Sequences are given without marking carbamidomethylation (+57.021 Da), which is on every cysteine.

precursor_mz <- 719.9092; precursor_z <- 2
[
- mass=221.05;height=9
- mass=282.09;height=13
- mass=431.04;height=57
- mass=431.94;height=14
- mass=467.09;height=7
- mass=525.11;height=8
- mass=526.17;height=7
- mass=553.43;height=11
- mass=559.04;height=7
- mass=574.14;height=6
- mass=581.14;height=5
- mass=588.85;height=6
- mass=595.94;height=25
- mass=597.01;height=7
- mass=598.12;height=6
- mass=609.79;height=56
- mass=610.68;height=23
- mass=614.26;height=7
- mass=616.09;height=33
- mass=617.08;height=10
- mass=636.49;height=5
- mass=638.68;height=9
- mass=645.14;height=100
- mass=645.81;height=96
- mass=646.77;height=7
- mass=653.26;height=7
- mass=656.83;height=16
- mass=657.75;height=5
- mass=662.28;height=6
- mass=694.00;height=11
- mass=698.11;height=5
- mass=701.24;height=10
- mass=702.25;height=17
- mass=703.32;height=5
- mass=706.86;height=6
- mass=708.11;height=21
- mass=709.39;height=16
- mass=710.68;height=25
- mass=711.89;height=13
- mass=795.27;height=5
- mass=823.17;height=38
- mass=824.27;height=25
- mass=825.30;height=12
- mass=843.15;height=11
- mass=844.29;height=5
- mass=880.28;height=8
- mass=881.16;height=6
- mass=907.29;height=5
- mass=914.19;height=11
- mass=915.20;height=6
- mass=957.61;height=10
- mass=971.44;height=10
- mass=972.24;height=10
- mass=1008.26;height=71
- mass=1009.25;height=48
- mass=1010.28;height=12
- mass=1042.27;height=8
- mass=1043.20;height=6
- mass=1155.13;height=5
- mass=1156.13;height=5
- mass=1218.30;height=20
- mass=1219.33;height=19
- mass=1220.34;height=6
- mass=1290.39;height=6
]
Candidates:
- VAILGAAGGIGQPLAM | 0.99
Modifications: none
Formula: C64H111N17O18S
Theoretical neutral mass: 1437.8014 Da
Precursor error: +1.7 ppm
Bond coverage: 8 of 15
Residues whose order the peaks leave open: V1-L4, G5-A6, G9-I10, P13-L14, A15-M16
Fragment ions: 221.05 y2 | 431.04 y4 | 559.04 y5 | 616.09 y6 | 843.15 y9 | 914.19 y10 | 1042.27 y12 | 525.11 b6 | 595.94 b7 | 653.26 b8 | 823.17 b10 | 880.28 b11 | 1008.26 b12 | 1218.30 b14 | 795.27 a10 | 710.68 precursor-H2O++ | 431.94 y4 isotope | 597.01 b7 isotope | 617.08 y6 isotope | 824.27 b10 isotope | 844.29 y9 isotope | 881.16 b11 isotope | 915.20 y10 isotope | 1009.25 b12 isotope | 1043.20 y12 isotope | 1219.33 b14 isotope

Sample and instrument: The peptides result from digestion with trypsin. Precursors were fragmented using CID. The fragment scans are low resolution (about ±0.5 m/z).